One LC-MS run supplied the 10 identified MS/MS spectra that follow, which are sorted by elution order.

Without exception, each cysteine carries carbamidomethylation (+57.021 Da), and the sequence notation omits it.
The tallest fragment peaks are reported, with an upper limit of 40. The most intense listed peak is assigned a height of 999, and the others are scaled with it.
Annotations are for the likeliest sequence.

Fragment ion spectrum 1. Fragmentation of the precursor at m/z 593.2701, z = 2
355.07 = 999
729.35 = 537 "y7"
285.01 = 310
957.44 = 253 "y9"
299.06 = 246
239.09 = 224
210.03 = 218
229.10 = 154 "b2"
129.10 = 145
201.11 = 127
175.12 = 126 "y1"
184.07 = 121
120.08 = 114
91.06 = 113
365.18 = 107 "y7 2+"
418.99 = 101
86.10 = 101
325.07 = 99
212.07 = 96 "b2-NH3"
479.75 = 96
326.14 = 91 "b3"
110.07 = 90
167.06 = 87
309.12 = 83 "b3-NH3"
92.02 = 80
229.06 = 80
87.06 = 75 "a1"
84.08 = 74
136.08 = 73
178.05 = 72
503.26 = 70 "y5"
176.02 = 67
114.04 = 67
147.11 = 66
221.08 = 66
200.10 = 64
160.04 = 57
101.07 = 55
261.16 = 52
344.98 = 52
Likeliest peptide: NNPMPEGGVDR, probability 99%

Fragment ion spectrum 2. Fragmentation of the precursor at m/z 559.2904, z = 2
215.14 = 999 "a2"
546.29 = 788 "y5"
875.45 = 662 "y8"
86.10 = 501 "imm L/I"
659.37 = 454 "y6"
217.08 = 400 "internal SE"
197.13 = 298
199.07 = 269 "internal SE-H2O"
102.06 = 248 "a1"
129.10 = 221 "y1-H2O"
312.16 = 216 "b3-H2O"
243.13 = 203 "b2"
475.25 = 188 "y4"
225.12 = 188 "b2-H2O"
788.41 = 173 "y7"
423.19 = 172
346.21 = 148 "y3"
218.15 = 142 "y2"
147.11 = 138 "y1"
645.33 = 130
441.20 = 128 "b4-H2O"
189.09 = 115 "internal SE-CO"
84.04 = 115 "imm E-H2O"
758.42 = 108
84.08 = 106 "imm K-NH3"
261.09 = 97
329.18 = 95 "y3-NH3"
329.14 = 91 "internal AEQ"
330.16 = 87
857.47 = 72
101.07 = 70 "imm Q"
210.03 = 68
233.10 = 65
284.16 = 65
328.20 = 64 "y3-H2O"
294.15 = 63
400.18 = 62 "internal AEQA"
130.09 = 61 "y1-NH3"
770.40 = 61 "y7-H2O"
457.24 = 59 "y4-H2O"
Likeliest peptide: ELSEIAEQAK, probability 99%

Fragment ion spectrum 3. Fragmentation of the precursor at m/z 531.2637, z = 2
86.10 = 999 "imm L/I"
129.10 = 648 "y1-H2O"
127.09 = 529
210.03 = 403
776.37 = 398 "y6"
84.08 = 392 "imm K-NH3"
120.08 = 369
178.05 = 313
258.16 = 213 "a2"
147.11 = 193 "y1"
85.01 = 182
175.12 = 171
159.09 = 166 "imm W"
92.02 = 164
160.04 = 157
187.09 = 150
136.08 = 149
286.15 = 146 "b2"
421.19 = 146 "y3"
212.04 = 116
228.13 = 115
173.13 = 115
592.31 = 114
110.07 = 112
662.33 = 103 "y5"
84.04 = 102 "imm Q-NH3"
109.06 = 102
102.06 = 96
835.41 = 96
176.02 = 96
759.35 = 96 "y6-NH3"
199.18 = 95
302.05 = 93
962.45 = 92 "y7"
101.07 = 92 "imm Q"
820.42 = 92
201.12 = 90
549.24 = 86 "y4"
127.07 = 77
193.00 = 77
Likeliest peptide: VWNLQNCK, probability 99%

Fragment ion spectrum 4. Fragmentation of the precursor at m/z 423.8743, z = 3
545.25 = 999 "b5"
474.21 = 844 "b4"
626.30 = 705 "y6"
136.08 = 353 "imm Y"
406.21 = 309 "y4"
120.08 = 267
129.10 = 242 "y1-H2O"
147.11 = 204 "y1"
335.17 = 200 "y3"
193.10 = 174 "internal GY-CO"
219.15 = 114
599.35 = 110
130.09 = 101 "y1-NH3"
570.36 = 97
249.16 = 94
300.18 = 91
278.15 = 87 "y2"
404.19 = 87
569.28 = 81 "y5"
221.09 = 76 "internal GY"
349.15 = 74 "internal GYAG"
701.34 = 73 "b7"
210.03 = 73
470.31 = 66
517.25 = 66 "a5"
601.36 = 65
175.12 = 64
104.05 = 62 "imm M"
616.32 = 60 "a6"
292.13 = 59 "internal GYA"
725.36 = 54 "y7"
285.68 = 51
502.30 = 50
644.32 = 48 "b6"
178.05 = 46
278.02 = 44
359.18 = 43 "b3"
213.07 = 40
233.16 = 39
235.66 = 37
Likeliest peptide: RMADAVGYAGMK, probability 99%

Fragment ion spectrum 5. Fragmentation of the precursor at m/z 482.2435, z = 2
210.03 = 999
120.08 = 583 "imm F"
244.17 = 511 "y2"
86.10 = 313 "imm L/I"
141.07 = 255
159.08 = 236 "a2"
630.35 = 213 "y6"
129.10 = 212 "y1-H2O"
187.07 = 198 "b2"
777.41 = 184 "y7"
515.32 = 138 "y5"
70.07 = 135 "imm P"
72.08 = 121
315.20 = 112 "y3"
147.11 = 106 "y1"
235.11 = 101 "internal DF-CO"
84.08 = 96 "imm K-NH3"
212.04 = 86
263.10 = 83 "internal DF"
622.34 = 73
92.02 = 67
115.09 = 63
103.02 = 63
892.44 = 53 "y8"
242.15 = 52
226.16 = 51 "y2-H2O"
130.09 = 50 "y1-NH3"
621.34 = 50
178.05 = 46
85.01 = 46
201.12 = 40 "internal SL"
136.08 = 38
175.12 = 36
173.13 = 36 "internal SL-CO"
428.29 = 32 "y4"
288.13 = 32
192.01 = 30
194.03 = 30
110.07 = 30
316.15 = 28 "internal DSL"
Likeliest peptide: ADFDSLAPK, probability 99%

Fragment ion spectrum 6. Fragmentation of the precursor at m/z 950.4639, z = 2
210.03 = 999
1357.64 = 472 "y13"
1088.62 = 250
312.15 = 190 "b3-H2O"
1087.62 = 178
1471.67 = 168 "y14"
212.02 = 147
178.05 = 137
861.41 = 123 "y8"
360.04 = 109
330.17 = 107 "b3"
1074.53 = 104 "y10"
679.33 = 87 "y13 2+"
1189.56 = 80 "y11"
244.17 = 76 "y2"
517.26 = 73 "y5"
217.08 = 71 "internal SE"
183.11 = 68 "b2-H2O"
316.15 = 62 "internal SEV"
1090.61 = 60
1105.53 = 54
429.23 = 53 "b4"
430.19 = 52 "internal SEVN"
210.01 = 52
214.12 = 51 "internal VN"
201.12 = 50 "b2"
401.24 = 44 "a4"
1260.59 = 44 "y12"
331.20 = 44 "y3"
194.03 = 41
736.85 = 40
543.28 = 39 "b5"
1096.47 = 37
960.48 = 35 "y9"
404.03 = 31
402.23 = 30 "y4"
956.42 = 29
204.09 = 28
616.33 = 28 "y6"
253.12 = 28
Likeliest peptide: ISEVNPADNVNMVDASPK, probability 99%

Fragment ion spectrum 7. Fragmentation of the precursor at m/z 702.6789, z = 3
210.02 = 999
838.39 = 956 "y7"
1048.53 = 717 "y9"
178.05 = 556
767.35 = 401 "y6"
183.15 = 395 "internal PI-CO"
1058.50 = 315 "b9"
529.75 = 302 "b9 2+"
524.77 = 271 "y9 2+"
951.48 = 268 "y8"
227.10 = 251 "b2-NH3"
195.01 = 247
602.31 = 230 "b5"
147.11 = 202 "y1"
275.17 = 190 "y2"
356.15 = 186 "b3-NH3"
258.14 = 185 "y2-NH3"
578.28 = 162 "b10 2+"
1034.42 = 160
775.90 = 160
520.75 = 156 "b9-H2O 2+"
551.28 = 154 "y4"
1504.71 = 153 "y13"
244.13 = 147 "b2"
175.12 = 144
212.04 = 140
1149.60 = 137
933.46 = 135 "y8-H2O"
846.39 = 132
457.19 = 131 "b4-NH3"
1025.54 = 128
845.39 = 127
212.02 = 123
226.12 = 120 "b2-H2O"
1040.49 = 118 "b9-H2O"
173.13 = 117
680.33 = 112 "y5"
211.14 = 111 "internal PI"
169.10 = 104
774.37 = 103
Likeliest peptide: KDETKPEETPIASEFEQK, probability 99%

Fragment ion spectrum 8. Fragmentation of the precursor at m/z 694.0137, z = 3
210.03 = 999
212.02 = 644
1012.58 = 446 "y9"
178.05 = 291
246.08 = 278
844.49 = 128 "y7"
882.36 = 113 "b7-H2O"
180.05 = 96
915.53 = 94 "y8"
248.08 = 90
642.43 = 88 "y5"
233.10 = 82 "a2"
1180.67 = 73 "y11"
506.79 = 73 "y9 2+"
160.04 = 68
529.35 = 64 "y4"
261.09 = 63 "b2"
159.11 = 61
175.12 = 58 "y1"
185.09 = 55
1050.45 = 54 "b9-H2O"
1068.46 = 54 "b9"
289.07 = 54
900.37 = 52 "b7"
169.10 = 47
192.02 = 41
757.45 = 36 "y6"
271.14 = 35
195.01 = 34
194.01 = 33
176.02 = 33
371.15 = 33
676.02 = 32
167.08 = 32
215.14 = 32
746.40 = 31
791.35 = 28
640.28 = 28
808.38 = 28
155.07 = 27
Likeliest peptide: EMIQTHCPAPASDIQILR, probability 99%

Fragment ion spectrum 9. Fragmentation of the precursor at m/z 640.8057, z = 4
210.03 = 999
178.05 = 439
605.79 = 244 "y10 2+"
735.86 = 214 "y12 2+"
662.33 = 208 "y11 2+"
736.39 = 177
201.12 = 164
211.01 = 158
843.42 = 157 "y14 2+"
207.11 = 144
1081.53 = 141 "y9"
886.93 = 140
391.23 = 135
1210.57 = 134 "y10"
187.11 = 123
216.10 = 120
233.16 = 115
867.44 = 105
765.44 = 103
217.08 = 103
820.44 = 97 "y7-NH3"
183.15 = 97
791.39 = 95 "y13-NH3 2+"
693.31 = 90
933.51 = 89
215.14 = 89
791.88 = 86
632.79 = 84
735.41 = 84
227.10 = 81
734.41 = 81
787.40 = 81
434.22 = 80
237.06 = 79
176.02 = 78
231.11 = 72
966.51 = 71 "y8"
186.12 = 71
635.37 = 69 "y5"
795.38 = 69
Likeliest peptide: FKSNPEGDSQFLEDETTKNFAR, probability 90%

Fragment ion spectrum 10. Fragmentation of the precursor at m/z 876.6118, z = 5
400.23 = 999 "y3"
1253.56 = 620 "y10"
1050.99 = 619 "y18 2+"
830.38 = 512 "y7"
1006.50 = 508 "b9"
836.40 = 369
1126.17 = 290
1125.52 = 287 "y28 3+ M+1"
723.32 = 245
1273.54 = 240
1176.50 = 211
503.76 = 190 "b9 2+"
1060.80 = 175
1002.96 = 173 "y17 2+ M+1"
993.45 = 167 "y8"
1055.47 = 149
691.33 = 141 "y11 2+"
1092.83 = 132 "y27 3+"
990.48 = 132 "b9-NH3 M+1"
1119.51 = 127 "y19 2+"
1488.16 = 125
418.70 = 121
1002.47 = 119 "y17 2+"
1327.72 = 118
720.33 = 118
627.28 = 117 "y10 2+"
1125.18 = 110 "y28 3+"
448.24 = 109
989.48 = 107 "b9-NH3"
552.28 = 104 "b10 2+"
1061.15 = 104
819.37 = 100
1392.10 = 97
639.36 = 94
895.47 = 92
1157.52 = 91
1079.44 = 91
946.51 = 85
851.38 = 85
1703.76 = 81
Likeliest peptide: AVISQQHNQPPPMQQYYMHPPPANQDKPYYPSMDPQR, probability 90%

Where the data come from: This one is from Arabidopsis thaliana. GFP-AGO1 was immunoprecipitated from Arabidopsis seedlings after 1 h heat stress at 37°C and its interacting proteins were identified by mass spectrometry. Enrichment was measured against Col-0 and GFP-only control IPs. Conditions of this sample: material: seedlings, GFP immunoprecipitate. The protease here was trypsin. Mass spectrometer: Q Exactive Plus.